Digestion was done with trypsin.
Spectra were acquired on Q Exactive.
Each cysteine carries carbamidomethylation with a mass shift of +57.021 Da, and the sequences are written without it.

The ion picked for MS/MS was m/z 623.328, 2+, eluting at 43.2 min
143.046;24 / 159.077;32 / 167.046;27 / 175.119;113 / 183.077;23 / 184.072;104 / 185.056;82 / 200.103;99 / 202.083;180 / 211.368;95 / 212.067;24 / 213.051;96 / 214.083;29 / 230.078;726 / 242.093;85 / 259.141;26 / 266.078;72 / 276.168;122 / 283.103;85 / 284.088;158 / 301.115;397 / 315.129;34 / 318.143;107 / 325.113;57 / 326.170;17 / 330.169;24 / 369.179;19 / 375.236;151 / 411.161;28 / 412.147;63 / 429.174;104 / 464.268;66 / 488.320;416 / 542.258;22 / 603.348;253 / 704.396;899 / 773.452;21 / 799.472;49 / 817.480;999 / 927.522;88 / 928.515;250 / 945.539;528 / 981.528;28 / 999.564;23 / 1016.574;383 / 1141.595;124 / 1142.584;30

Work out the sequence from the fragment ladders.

Given a precursor m/z of 623.328 and a charge of 2+, the neutral mass equals 1244.641 Da.

Here is the y series, read from the C-terminus and starting from water plus a proton (19.018):
y1 175.119: +156.101 = R
y2 276.168: +101.049 = T
y3 375.236: +99.068 = V
y4 488.320: +113.084 = L/I
y5 603.348: +115.028 = D
y6 704.396: +101.048 = T
y7 817.480: +113.084 = L/I
y8 945.539: +128.059 = Q
y9 1016.574: +71.035 = A
Final y -> MH+: 229.07 = perhaps D + N (order unknown)

Take a proton (1.007) as the start and read the b series from the N-terminus:
b2 230.078: +229.071 = perhaps D + N (order unknown)
b3 301.115: +71.037 = A
b4 429.174: +128.059 = Q
b5 542.258: +113.084 = L/I

The steps fix <gap 229.071>AQLTDLVTR, where a mass stands for residues that they leave open. L = Leu or Ile.

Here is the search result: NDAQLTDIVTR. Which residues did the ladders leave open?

229.071 = ND (calculated 229.070)
Whole peptide: calculated 1244.636 Da, measured 1244.641.

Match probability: 99%
Labelled peaks: 175.119 = y1, 276.168 = y2, 375.236 = y3, 488.320 = y4, 603.348 = y5, 704.396 = y6, 817.480 = y7, 945.539 = y8, 1016.574 = y9, 230.078 = b2, 301.115 = b3, 429.174 = b4, 542.258 = b5, 259.141 = y2-NH3, 799.472 = y7-H2O, 927.522 = y8-H2O, 928.515 = y8-NH3, 464.268 = y8-H2O++, 212.067 = b2-H2O, 213.051 = b2-NH3, 283.103 = b3-H2O, 284.088 = b3-NH3, 411.161 = b4-H2O, 412.147 = b4-NH3, 202.083 = a2, 200.103 = int AQ, 315.129 = int DAQ, 330.169 = int LTD